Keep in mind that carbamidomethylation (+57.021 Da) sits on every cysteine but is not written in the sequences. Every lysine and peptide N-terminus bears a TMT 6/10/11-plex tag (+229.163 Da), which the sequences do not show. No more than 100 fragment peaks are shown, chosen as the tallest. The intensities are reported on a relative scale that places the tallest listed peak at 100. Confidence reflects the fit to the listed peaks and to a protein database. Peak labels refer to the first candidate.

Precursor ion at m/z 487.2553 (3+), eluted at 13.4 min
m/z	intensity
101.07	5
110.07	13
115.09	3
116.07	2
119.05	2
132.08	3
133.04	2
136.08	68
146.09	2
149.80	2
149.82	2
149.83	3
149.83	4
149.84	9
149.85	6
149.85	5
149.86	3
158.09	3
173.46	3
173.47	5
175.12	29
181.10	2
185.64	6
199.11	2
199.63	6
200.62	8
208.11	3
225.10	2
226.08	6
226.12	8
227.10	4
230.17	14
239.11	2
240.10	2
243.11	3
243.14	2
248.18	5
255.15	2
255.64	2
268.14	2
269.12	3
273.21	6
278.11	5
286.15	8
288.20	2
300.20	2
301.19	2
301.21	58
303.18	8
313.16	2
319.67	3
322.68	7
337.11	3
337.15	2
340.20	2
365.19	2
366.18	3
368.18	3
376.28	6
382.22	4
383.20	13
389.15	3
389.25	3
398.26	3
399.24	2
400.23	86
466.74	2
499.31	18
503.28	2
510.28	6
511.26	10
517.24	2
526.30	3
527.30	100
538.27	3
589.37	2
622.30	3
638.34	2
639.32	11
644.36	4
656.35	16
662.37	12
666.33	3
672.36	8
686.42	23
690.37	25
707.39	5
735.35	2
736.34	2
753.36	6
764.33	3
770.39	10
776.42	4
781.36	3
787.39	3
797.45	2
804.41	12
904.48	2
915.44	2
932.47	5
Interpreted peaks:
m/z 175.12: y1
m/z 303.18: y2
m/z 400.23: y3
m/z 200.62: y3^2
m/z 656.35: y5
m/z 770.39: y6
m/z 301.21: b1
m/z 398.26: b2
m/z 527.30: b3
m/z 690.37: b4
m/z 804.41: b5
m/z 932.47: b6
m/z 158.09: y1-NH3
m/z 286.15: y2-NH3
m/z 382.22: y3-H2O
m/z 383.20: y3-NH3
m/z 510.28: y4-H2O
m/z 511.26: y4-NH3
m/z 639.32: y5-NH3
m/z 753.36: y6-NH3
m/z 672.36: b4-H2O
m/z 787.39: b5-NH3
m/z 915.44: b6-NH3
m/z 273.21: a1
m/z 499.31: a3
m/z 662.37: a4
m/z 776.42: a5
m/z 904.48: a6
m/z 199.11: int. PE-CO
m/z 226.12: int. QP
m/z 227.10: int. PE
m/z 243.11: int. NQ
m/z 278.11: int. YN
m/z 101.07: immonium Q
m/z 136.08: immonium Y
m/z 230.17: cleaved tag
Peptide call: APEYNQQPQR - 99%
Mods: only the fixed ones
Precursor mass error: +1.5 ppm
Share of listed intensity explained: 72%
Bonds covered: 9 of 9
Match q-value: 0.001
Protein match: Ribosome recycling factor domain-containing protein (CTHT_0057350, G0SCI5)
Protein positions: 188-197
Organism: Chaetomium thermophilum

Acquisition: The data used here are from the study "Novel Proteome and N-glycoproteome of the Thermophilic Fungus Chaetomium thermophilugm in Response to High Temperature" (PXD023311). Sample organism: Thermochaetoides thermophila. Sample details: strain: CGMCC 3.17990; material: mycelium; medium: CCM medium; time: 3 days growth; temperature: 30, 50 and 55 °C mixed in one TMT set; fraction: 4. The proteins were cleaved with trypsin. Fragmentation: HCD; instrument: Q Exactive Plus.